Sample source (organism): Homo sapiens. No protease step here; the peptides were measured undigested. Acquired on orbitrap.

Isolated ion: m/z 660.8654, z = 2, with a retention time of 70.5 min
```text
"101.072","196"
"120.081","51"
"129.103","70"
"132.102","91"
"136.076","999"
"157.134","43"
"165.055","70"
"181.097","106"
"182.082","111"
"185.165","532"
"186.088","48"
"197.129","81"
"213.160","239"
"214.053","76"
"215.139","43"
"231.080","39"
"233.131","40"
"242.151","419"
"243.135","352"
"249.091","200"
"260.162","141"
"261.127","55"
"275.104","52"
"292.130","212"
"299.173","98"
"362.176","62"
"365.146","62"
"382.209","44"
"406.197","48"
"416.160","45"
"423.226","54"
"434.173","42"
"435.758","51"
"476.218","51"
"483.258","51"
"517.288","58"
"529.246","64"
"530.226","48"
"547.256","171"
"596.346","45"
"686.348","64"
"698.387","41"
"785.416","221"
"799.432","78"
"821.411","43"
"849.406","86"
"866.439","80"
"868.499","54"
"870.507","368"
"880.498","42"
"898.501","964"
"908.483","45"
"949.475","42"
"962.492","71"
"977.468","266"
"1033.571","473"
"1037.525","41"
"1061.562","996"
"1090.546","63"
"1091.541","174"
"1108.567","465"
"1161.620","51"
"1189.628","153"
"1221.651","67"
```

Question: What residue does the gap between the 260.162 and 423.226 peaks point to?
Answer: A gap of 163.064 fits tyrosine (Y), residue mass 163.063.

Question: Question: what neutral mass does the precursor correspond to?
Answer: Using (m/z − 1.00728) × 2, the mass is 1319.716 Da.

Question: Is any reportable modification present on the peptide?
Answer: No reportable modification.

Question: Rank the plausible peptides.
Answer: VLAERESLYQL, 0.99

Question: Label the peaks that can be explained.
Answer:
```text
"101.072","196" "imm. Q"
"120.081","51" "unassigned"
"129.103","70" "unassigned"
"132.102","91" "y1"
"136.076","999" "imm. Y"
"157.134","43" "unassigned"
"165.055","70" "unassigned"
"181.097","106" "unassigned"
"182.082","111" "unassigned"
"185.165","532" "a2"
"186.088","48" "unassigned"
"197.129","81" "unassigned"
"213.160","239" "b2"
"214.053","76" "unassigned"
"215.139","43" "unassigned"
"231.080","39" "unassigned"
"233.131","40" "unassigned"
"242.151","419" "y2-H2O"
"243.135","352" "y2-NH3"
"249.091","200" "unassigned"
"260.162","141" "y2"
"261.127","55" "unassigned"
"275.104","52" "unassigned"
"292.130","212" "internal-YQ"
"299.173","98" "unassigned"
"362.176","62" "unassigned"
"365.146","62" "unassigned"
"382.209","44" "unassigned"
"406.197","48" "y3-NH3"
"416.160","45" "unassigned"
"423.226","54" "y3"
"434.173","42" "unassigned"
"435.758","51" "unassigned"
"476.218","51" "unassigned"
"483.258","51" "unassigned"
"517.288","58" "unassigned"
"529.246","64" "unassigned"
"530.226","48" "unassigned"
"547.256","171" "unassigned"
"596.346","45" "unassigned"
"686.348","64" "unassigned"
"698.387","41" "b6"
"785.416","221" "b7"
"799.432","78" "unassigned"
"821.411","43" "unassigned"
"849.406","86" "unassigned"
"866.439","80" "unassigned"
"868.499","54" "unassigned"
"870.507","368" "a8"
"880.498","42" "b8-H2O"
"898.501","964" "b8"
"908.483","45" "y7"
"949.475","42" "unassigned"
"962.492","71" "unassigned"
"977.468","266" "unassigned"
"1033.571","473" "a9"
"1037.525","41" "y8"
"1061.562","996" "b9"
"1090.546","63" "y9-H2O"
"1091.541","174" "y9-NH3"
"1108.567","465" "y9"
"1161.620","51" "unassigned"
"1189.628","153" "b10"
"1221.651","67" "y10"
```

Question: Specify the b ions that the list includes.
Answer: b2, b6, b7, b8, b9 and b10.

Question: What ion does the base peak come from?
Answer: The peak at m/z 136.076 is the ion imm. Y, which here means the immonium ion of tyrosine.

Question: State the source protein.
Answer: [F-actin]-monooxygenase MICAL1 (MICAL1, Q8TDZ2), residues 432 to 442.

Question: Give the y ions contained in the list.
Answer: y1, y2, y3, y7, y8, y9 and y10.